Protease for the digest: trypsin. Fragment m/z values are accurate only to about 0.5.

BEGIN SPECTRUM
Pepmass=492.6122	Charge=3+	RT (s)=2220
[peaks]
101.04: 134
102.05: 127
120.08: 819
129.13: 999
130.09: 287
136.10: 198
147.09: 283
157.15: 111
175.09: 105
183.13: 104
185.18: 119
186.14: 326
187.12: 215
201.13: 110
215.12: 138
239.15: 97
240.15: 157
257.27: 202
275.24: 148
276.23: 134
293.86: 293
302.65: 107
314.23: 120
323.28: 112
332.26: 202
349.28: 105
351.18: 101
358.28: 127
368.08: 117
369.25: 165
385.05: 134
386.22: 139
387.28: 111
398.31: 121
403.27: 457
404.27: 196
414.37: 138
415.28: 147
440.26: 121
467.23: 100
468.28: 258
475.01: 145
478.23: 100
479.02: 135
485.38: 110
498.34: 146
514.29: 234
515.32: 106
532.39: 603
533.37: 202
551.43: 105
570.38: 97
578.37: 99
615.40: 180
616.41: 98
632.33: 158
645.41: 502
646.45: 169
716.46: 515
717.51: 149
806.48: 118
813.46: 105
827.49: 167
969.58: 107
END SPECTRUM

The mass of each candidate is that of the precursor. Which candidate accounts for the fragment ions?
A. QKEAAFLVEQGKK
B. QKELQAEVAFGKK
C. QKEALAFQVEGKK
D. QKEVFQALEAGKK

(D)
b and y ion matches: 7 for A, 12 for B, 7 for C and 14 for D.

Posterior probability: 99%
Ions assigned:
147.09: y1
275.24: y2
332.26: y3
403.27: y4
532.39: y5
645.41: y6
323.28: y6^2
716.46: y7
386.22: b3
485.38: b4
632.33: b5
514.29: y5-H2O
827.49: y8-NH3
239.15: b2-H2O
240.15: b2-NH3
468.28: b4-NH3
813.46: b7-H2O
101.04: a1
129.13: y1-H2O or b2^2
257.27: b2 or y2-H2O
314.23: y3-H2O or y6-H2O^2
120.08: immonium F
533.37: y5+i
646.45: y6+i
717.51: y7+i